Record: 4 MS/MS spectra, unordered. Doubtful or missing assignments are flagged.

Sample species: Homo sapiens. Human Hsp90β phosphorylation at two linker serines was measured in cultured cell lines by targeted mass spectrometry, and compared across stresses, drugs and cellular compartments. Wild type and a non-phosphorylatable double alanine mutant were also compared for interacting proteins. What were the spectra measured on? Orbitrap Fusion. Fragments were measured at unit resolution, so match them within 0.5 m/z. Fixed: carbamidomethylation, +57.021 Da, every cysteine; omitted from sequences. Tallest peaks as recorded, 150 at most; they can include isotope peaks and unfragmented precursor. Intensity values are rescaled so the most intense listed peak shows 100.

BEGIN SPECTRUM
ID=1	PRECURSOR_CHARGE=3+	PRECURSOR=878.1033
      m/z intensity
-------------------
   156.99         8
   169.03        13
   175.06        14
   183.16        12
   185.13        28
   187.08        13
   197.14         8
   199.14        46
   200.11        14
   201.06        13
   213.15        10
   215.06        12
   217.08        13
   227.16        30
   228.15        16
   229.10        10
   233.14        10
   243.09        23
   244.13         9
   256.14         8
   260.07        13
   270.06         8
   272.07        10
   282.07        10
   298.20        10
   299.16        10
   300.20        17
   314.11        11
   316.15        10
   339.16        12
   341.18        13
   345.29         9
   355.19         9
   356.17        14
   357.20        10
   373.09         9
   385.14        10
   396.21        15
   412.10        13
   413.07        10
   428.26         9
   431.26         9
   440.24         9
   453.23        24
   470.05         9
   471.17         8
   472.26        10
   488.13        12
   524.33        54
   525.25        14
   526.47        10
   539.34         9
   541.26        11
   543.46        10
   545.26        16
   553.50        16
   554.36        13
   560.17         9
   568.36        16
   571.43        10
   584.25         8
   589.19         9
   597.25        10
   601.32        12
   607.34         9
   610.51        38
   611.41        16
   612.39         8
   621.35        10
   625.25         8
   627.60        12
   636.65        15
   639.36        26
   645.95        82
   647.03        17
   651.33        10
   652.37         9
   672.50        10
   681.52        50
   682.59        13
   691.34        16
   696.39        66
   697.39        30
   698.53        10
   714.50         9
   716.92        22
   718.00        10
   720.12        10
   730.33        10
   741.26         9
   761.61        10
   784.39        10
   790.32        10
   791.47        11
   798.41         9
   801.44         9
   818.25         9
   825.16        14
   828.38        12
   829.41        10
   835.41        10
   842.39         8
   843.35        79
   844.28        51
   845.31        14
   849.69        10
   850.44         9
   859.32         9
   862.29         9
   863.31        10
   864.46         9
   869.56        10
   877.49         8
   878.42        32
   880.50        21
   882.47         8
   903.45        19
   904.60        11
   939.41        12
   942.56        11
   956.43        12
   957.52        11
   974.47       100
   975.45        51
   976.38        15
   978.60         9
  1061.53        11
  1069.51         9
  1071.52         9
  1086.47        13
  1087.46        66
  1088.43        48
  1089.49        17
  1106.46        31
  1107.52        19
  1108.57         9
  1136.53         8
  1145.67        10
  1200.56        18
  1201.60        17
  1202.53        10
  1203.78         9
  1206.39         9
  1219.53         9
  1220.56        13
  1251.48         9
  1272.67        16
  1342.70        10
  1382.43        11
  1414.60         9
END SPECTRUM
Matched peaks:
y10 974.47
b13++ 645.95
y9 843.35
y11 1087.46
y8 696.39
y6 524.33
y10 iso1 975.45
y9 iso1 844.28
b14++ 681.52
y11 iso1 1088.43
a2 199.14
b12++ 610.51
b11 1106.46
b2 227.16
y8 iso1 697.39
y1 185.13
y7 639.36
y5 453.23
b15++ 716.92
b11 iso1 1107.52
y12 1200.56
y4 396.21
b3 356.17
y6 iso1 525.25
y10-H2O 956.43
y3 339.16
b8 863.31
y2 282.07
y14 1342.70
b12 1219.53
y11-H2O 1069.51
y25++ 1203.78
Top candidate: LIESTSTMDGAIAAALLMFGDAGGGPR[+10.0083]
Match probability: 99%
Modified residues: a heavy SILAC label on R27; Intensity explained: 45%; Protein's organism: Homo sapiens

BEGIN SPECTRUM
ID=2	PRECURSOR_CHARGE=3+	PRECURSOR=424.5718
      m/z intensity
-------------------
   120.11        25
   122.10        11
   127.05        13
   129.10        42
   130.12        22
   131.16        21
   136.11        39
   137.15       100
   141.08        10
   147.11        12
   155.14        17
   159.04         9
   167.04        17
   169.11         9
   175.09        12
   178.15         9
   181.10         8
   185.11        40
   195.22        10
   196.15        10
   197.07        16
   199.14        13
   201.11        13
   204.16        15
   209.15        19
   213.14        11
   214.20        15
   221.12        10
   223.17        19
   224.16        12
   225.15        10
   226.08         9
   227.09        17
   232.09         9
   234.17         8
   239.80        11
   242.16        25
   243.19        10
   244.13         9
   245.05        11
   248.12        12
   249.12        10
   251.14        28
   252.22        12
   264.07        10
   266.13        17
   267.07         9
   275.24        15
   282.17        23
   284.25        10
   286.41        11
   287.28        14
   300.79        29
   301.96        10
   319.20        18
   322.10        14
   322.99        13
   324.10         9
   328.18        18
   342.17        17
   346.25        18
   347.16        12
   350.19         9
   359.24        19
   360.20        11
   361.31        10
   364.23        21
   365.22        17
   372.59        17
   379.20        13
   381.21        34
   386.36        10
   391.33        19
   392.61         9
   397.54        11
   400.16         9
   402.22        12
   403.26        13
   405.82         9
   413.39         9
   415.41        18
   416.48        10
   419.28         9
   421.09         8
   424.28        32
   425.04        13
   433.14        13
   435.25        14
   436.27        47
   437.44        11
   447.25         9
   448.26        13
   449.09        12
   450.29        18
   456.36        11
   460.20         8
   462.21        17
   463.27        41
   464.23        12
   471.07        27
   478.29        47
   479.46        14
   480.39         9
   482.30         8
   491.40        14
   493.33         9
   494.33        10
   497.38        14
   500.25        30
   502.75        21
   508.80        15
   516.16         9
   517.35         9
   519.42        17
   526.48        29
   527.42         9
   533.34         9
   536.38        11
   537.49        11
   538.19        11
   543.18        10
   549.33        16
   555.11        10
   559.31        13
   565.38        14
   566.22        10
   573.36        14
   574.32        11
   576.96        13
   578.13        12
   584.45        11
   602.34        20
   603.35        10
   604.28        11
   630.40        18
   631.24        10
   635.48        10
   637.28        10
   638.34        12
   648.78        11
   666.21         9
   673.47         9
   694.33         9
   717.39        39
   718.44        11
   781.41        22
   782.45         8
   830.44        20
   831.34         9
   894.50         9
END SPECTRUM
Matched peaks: -
Top candidate: unknown

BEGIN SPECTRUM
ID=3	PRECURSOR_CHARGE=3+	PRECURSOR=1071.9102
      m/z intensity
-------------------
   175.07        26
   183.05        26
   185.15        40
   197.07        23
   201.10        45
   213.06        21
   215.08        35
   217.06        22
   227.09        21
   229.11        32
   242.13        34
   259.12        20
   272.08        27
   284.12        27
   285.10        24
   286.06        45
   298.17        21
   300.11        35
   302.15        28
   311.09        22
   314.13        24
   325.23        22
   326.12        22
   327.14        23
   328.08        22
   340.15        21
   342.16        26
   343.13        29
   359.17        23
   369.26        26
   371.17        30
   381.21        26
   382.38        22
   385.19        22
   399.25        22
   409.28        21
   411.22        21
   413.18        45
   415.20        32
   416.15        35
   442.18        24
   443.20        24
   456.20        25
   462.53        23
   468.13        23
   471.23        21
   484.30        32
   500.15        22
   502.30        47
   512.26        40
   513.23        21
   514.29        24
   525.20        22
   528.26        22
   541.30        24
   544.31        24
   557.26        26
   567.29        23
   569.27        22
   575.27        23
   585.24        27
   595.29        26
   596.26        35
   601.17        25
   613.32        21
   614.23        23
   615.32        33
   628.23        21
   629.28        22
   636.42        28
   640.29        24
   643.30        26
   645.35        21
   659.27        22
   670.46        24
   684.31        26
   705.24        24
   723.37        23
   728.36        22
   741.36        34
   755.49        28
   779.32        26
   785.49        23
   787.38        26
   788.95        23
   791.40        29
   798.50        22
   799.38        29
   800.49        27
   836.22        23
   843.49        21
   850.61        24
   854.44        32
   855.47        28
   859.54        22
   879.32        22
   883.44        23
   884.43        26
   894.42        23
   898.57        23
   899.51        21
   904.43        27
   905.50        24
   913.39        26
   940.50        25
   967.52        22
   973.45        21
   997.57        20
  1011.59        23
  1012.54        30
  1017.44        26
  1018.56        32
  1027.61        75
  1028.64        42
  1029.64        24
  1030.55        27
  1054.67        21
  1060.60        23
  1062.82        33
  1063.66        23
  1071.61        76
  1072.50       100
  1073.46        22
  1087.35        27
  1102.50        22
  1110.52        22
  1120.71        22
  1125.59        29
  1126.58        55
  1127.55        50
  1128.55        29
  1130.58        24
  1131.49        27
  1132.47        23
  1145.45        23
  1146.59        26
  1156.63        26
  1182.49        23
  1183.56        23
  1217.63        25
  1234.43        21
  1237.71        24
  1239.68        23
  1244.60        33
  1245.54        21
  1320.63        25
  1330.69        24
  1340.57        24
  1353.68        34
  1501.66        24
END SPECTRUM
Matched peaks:
y9 1027.61
y10 1126.58
y4 502.30
b3 286.06
y9 iso1 1028.64
b5 512.26
b7 741.36
y12 1353.68
y5 615.32
b8 854.44
y3 415.20
b7++ or a4 371.17
y7 799.38
y2 302.15
y2-H2O 284.12
y8 913.39
y16++ 894.42
y11 1239.68
b4 399.25
y6 728.36
b9 967.52
b6 613.32
Top candidate: VADILTQLLQTDDSAEFNLVNNALLSIFK[+8.0142]
Match probability: 99%
Modified residues: a heavy SILAC label on K29; Intensity explained: 18%; Protein's organism: Homo sapiens

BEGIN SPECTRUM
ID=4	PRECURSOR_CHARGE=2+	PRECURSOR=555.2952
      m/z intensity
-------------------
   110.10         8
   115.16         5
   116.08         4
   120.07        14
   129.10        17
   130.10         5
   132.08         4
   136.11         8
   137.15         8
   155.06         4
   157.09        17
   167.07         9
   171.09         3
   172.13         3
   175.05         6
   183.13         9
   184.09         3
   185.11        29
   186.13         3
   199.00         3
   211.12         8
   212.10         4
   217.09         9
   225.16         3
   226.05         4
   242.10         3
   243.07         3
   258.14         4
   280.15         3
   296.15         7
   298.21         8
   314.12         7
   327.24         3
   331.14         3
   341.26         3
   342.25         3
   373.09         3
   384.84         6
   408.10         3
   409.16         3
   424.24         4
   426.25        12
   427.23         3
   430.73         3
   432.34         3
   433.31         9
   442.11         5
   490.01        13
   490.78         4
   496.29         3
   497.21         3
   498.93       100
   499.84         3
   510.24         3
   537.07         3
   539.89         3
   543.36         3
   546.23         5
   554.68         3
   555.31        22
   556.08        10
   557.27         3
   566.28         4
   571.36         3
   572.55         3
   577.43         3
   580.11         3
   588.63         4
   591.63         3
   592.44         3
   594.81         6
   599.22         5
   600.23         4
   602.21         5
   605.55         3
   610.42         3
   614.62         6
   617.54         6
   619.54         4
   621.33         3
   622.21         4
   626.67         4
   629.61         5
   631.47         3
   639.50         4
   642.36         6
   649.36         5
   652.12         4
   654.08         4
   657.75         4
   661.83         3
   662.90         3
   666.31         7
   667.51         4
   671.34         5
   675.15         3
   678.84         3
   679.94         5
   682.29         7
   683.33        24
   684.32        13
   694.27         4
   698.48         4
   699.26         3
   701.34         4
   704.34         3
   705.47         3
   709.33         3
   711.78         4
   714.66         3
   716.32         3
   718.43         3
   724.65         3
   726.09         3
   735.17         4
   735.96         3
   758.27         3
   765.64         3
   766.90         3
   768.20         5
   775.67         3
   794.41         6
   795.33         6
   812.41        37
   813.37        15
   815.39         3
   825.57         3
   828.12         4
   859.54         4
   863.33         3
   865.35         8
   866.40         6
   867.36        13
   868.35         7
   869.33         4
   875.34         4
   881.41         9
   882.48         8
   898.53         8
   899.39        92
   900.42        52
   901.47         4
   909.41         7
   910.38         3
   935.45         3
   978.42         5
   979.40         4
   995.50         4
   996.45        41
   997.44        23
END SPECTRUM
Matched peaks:
y8++ 498.93
y7 899.39
y7 iso1 900.42
y8 996.45
y6 812.41
y1 185.11
y5 683.33
y8 iso1 997.44
y6 iso1 813.37
b6 684.32
y3 426.25
a2 183.13
y1-H2O 167.07
y7-H2O 881.41
y2 or b3 298.21
b2 211.12
Top candidate: IPSEQEQLR[+10.0083]
Match probability: 99%
Modified residues: a heavy SILAC label on R9; Intensity explained: 43%; Protein's organism: Homo sapiens